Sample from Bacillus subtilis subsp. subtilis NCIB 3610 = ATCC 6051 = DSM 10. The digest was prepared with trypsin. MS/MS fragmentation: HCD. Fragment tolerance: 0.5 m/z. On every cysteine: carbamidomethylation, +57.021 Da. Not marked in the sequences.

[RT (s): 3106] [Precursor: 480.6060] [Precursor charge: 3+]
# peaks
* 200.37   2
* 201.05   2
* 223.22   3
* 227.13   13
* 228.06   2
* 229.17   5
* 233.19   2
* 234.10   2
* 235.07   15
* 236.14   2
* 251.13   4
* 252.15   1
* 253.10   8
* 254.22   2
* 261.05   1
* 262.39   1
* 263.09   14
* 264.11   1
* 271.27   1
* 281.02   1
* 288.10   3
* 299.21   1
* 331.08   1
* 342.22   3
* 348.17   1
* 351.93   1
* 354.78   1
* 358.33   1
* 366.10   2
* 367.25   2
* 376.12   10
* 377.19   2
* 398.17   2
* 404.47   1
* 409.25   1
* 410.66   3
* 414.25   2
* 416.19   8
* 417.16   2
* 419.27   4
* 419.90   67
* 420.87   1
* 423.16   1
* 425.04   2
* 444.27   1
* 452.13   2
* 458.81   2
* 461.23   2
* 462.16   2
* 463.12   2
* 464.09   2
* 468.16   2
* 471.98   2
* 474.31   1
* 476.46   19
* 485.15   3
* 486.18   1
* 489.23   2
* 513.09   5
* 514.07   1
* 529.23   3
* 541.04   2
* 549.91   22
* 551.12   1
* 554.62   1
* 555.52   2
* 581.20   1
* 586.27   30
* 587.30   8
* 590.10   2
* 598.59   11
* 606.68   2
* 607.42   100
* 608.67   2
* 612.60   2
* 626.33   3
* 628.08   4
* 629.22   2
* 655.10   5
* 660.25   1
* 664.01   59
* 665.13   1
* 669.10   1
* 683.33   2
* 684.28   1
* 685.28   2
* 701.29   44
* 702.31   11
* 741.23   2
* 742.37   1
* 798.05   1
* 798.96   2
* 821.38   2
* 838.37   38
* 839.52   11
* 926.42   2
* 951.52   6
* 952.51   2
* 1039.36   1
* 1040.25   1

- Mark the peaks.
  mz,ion
288.10,y2 +IR
416.19,y3 +Q
529.23,y4 +I
586.27,y5 +G
701.29,y6 +D
838.37,y7 +H
419.90,y7 2+
951.52,y8 +L
476.46,y8 2+
549.91,y9 2+ +F
607.42,y10 2+ +D
664.01,y11 2+ +L
227.13,b2 +LL
398.17,y3-H2O
410.66,y7-H2O 2+
461.23,a4
598.59,y10-H2O 2+ or y10-NH3 2+
417.16,y3 13C
587.30,y5 13C
702.31,y6 13C
839.52,y7 13C
952.51,y8 13C

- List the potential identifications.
  1. LLDFLHDGIQIR (99%)